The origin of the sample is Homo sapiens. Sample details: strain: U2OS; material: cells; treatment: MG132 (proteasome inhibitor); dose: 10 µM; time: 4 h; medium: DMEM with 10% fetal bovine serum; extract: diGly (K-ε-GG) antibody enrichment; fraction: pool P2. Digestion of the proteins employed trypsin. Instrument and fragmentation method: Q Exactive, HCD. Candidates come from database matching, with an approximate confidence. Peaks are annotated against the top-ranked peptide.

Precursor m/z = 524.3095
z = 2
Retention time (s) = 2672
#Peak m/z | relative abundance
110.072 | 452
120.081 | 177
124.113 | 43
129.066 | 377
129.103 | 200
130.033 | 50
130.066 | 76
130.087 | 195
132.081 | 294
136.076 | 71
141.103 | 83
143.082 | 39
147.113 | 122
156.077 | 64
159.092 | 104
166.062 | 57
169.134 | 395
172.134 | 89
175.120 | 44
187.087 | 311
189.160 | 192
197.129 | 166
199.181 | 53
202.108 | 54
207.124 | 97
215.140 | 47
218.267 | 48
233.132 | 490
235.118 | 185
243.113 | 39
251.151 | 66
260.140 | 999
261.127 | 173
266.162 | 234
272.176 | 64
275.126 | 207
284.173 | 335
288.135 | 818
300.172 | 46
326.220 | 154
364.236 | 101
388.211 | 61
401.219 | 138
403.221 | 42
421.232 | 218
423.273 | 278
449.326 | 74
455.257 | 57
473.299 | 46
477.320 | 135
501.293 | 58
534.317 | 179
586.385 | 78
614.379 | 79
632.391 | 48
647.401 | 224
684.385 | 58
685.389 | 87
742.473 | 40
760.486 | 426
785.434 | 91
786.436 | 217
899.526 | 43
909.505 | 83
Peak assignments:
147.113  y1+
284.173  y2+
421.232  y3+
534.317  y4+
647.401  y5+
760.486  y6+
288.135  b2+
401.219  b3+
129.103  y1-H2O+
130.087  y1-NH3+
266.162  y2-H2O+
403.221  y3-H2O+
260.140  a2+
364.236  ILH internal
388.211  LHH internal
477.320  LILH internal
501.293  ILHH internal
110.072  imm. H
159.092  imm. W
Call: TWLILHHK
How sure: almost certain
Modified residues: none
Monoisotopic mass: 1046.6025 Da
Error: +1.8 ppm
Protein match: Cytochrome b5 (CYB5A, P00167)
Location: 26-33
Species: Homo sapiens
Order taken from the database: T1-W2